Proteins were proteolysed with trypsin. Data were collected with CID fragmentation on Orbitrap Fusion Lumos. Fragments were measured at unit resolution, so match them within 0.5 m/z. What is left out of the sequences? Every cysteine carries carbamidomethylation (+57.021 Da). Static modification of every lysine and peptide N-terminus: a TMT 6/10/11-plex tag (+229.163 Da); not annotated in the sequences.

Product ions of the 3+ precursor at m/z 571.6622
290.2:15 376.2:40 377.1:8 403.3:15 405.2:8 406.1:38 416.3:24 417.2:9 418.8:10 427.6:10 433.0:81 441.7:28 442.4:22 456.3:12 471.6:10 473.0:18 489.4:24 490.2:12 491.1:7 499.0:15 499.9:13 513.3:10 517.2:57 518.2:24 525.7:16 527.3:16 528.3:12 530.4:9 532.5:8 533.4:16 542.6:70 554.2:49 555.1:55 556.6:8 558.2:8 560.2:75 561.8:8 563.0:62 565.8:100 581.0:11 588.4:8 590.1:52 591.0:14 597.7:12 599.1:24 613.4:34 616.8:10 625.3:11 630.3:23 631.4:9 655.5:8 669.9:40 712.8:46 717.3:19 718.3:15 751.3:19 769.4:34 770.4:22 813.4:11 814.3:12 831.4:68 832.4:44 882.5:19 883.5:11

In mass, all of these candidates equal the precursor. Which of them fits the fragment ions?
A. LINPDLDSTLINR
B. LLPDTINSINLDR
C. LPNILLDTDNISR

(B)
For the b and y ions, the match counts are 2 for A, 12 for B and 2 for C.

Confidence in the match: 0.99
Annotation: y2 290.2, y3 403.3, y4 517.2, y5 630.3, y6 717.3, y7 831.4, y7(2+) 416.3, y8(2+) 473.0, y10(2+) 581.0, b2 456.3, b5 769.4, b6 882.5, b6(2+) 441.7, b7(2+) 499.0, b8(2+) 542.6, b9(2+) 599.1, b11(2+) 712.8, b5-18 751.3, b6-18(2+) 433.0, precursor-18(3+) 565.8, y4 iso1 518.2, y5 iso1 631.4, b5 iso1 770.4, y7 iso1 832.4, b6 iso1 883.5